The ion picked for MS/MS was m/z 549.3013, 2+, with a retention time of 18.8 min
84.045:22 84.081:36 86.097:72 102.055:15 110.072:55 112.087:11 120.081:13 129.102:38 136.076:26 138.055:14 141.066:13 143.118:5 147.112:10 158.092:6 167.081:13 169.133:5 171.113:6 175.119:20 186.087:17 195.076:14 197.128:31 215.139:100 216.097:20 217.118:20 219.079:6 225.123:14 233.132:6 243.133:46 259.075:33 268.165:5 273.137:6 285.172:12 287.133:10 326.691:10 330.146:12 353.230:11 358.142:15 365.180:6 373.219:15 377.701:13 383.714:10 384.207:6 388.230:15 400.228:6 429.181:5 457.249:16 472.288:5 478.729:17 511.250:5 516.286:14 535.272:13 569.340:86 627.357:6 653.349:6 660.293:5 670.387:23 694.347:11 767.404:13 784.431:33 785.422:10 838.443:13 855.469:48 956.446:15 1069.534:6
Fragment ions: y2+ at 217.118, y3+ at 373.219, y4+ at 472.288, y5+ at 569.340, y5++ at 285.172, y6+ at 670.387, y7+ at 784.431, y8+ at 855.469, b2+ at 243.133, y6-H2O++ at 326.691, y7-NH3+ at 767.404, y7-H2O++ at 383.714, y7-NH3++ at 384.207, y8-NH3+ at 838.443, b2-H2O+ at 225.123, b5-H2O+ at 511.250, a1+ at 102.055, a2+ at 215.139, int. AN-CO at 158.092, int. PV-CO at 169.133, int. AN at 186.087, int. PV at 197.128, int. NT at 216.097, int. ANT at 287.133, int. PVR at 353.230, immonium E-H2O at 84.045, immonium L/I at 86.097, immonium R-NH3 at 112.087
Top hit: ELANTPVRPT, 0.99
PTMs: none | Chemical formula: C47H80N14O16 | Calculated monoisotopic mass: 1096.5877 Da | Mass error: +0.3 ppm | Cleavages seen: 7 of 9 | Taxon: Caulobacter vibrioides

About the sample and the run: Taxonomy: Caulobacter vibrioides. Sample details: strain: NA1000 derivative; material: cells; extract: anti-FLAG co-immunoprecipitation after formaldehyde crosslinking. Digestion enzyme: trypsin. Peptides were fragmented with HCD and the spectra were recorded on Q Exactive Plus.